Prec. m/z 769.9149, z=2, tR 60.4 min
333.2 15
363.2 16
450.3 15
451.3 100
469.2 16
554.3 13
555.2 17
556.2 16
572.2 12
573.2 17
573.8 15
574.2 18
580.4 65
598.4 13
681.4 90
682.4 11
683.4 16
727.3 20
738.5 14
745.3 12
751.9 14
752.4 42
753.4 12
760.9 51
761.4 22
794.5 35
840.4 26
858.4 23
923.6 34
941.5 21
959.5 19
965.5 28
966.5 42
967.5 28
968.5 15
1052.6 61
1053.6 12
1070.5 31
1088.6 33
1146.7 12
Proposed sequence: SGGATIEELTEK(tmtpro) (99%)
Mods: a TMTpro tag on K12 | Chemical formula: C59[13C]7H112N14[15N]2O25 | Monoisotopic mass: 1537.8160 Da | Share of listed intensity explained: 63% | Bonds covered: 6 of 11 | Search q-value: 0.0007 | Source protein: Protein SON (SON, P18583) | Residues: 2097-2108 | Measured neutral mass: 1537.815 Da
Ions assigned:
- y1+, 451.3
- b6-H2O+, 469.2
- y2+, 580.4
- b7-H2O+, 598.4
- y3+, 681.4
- y3+ isotope, 682.4
- b8-H2O+, 727.3
- b8+, 745.3
- prec-H2O++, 760.9
- y4+, 794.5
- b9-H2O+, 840.4
- b9+, 858.4
- y5+, 923.6
- b10-H2O+, 941.5
- b10+, 959.5
- y6+, 1052.6
- y6+ isotope, 1053.6
- b11-H2O+, 1070.5
- b11+, 1088.6

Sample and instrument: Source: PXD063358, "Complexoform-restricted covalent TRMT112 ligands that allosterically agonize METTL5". This one is from Homo sapiens. Proteolysis: trypsin. Note that fragmentation was by CID. Fragment m/z values are accurate only to about 0.5.